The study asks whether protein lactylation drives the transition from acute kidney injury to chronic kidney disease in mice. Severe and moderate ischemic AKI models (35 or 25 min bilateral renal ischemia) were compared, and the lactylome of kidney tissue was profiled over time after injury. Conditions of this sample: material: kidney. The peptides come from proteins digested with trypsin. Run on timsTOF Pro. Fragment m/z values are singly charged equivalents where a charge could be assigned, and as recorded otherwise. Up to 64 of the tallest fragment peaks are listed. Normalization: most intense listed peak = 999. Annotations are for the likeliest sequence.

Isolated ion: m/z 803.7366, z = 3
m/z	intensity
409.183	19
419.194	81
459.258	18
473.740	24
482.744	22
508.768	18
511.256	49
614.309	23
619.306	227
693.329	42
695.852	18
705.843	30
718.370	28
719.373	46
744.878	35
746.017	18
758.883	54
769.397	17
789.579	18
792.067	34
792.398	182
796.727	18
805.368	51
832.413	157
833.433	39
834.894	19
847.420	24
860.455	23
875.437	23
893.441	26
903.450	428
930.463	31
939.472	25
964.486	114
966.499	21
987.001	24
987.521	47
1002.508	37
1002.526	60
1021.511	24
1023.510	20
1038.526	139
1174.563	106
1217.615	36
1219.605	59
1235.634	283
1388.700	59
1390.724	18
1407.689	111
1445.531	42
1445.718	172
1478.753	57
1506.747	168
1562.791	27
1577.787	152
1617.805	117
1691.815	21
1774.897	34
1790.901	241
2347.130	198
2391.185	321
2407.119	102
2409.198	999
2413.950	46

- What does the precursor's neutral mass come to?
  With 1.00728 as the proton mass, (m/z − 1.00728) × 3 = 2408.188 Da.

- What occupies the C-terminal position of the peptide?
  Residue: arginine (R).

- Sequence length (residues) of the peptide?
  Peptide length = 23 residues.

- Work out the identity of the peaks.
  {"y5": 619.31, "y6 +V": 718.37, "y7 +N": 832.41, "y8 +A": 903.45, "y9 +V": 1002.53, "y11 +DG": 1174.56, "y12 +K[+86.0368]": 1388.70, "y13 +G": 1445.72, "y14^2 +A": 758.88, "y15 +T": 1617.81, "b4": 409.18, "b7 +LGN": 693.33, "b8 +V": 792.40, "b9 +T": 893.44, "b10 +A": 964.49, "b10^2": 482.74, "b11 +G": 1021.51, "b11^2": 511.26, "b12 +K[+86.0368]": 1235.63, "b14 +DG": 1407.69, "b15 +V": 1506.75, "b16 +A": 1577.79, "b18 +NV": 1790.90, "b19^2 +S": 939.47, "b9-18": 875.44, "b10-18^2": 473.74, "b12-18": 1217.62, "b15-18^2": 744.88, "b19-18^2": 930.46, "b20-18^2": 987.00, "a15": 1478.75, "precursor": 2409.20}

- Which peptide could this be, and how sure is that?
  1) HVGDLGNVTAGK[+86.0368]DGVANVSIEDR 90%